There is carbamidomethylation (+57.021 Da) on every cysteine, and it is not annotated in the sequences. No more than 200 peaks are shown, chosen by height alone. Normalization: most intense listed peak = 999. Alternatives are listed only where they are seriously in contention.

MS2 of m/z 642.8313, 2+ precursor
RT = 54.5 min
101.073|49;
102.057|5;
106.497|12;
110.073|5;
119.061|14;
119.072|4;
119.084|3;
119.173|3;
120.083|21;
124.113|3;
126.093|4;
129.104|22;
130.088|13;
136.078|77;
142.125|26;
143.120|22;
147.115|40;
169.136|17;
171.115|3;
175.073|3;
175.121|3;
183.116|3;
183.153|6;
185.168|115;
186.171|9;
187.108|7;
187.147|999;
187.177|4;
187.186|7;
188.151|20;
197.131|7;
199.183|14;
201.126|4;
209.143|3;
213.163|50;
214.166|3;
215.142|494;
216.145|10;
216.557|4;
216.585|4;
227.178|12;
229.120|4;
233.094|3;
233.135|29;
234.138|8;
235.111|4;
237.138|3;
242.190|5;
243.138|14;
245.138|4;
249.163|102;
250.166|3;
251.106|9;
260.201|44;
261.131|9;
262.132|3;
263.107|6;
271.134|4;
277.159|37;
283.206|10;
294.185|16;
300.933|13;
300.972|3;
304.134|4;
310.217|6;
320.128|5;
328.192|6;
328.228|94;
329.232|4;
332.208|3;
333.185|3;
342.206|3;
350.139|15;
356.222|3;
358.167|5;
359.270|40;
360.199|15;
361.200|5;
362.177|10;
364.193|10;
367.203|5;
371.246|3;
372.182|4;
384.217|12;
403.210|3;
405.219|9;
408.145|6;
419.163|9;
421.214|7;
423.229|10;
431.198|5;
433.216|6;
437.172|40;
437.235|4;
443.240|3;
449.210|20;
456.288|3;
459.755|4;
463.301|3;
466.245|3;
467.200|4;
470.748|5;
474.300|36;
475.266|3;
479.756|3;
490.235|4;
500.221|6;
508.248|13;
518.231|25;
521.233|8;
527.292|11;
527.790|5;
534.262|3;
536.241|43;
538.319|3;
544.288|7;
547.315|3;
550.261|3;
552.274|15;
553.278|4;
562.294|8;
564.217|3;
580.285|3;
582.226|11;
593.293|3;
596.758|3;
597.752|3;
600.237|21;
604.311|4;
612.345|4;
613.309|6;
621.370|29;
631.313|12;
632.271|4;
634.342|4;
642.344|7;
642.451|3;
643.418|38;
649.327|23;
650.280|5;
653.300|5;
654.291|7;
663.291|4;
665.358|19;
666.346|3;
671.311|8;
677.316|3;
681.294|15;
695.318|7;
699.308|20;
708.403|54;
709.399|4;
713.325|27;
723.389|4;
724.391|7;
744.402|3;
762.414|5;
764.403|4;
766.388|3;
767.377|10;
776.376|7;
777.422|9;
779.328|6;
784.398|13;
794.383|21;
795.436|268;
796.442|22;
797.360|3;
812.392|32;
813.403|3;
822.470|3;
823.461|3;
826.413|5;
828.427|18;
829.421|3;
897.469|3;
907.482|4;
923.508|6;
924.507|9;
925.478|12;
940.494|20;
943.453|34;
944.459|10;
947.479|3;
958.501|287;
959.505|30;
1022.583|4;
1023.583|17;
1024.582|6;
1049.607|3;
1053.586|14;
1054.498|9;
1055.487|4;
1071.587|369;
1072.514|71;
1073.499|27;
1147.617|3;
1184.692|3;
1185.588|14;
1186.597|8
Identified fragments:
147.115  y1 +K
294.185  y2 +F
423.229  y3 +E
552.274  y4 +E
665.358  y5 +L
333.185  y5(2+)
828.427  y6 +Y
943.453  y7 +D
1185.588  y9 +LE
593.293  y9(2+)
213.163  b2 +VL
342.206  b3 +E
129.104  y1-H2O
130.088  y1-NH3
277.159  y2-NH3
405.219  y3-H2O
534.262  y4-H2O
1054.498  y8-H2O
185.168  a2
102.057  E immonium
120.083  F immonium
136.078  Y immonium
186.171  a2+i
214.166  b2+i
553.278  y4+i
944.459  y7+i
1186.597  y9+i
First choice: VLEDYLEEFK
Reliability: 0.90
PTMs: none
Molecular formula: C60H89N11O20
Bond coverage: 9 of 9
Protein match: Bacteriocin immunity protein (CKN69_01045, A0A7Z8G5J1)
Protein positions: 40-49
Organism: Carnobacterium divergens
Measured neutral mass: 1283.648 Da
Probably mixed in: M[Oxidation]IVTVWGLGYK (2+, m/z 641.86): b2 261.131, b3 360.199, y3 367.203, y6 723.389, y8 923.508, y9 1022.583

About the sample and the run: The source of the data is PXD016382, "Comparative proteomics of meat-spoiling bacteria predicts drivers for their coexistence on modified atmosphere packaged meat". Sample conditions: material: bacterial cells; medium: meat simulation medium; time: exponential growth phase. The peptides come from proteins digested with trypsin. The peptide ions were fragmented by HCD; the mass spectrometer was Q Exactive HF-X.